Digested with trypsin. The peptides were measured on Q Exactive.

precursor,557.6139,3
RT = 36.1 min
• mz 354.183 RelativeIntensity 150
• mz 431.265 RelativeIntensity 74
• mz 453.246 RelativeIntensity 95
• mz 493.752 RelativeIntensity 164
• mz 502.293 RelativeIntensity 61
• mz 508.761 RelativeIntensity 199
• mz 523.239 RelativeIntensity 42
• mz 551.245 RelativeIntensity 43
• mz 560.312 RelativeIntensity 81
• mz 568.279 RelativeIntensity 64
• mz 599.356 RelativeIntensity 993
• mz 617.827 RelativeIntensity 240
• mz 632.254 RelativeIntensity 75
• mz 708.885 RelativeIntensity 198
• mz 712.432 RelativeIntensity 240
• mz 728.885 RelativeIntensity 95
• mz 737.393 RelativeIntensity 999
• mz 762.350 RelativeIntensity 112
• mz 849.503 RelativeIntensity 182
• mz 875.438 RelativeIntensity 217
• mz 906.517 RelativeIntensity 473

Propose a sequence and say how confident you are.
VGS[Phospho]LDNVGHLPAGGAVK [confident, 99%]

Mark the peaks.
y5 = 431.265 | int PAGGAV = 453.246 | y6 = 502.293 | y12++ = 560.312 | b6-H3PO4 = 568.279 | y7 = 599.356 | y13++ = 617.827 | y15-H3PO4++ = 708.885 | y8 = 712.432 | y16-H3PO4++ = 737.393 | y9 = 849.503 | y10 = 906.517

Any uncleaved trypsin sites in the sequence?
No.

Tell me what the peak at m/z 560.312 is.
m/z 560.312 is identified as y12++, representing the last 12 residues (NVGHLPAGGAVK), charge 2+.

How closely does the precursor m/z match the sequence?
Theoretical m/z = 557.6136, thus error = +0.6 ppm.